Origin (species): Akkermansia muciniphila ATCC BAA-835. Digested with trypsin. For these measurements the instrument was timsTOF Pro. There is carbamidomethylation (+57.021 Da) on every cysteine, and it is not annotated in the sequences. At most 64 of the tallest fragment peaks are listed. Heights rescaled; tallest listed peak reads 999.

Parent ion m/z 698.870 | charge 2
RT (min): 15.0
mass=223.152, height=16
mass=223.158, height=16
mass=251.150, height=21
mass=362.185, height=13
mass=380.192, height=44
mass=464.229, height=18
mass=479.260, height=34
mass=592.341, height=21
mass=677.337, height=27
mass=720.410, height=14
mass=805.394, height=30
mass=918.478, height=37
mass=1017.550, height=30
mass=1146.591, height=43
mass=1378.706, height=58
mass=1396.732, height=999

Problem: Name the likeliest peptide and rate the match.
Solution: HLEVLQNVGMTR, firm, 99%

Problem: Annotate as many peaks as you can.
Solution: a2+ (223.158); b2+ (251.150); b3-H2O+ (362.185); b3+ (380.192); y4+ (464.229); b4+ (479.260); b5+ (592.341); y6+ (677.337); b6+ (720.410); y7+ (805.394); y8+ (918.478); y9+ (1017.550); y10+ (1146.591); precursor+ (1396.732)

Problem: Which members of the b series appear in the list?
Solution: b2, b3, b4, b5 and b6.

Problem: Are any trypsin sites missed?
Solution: There are none.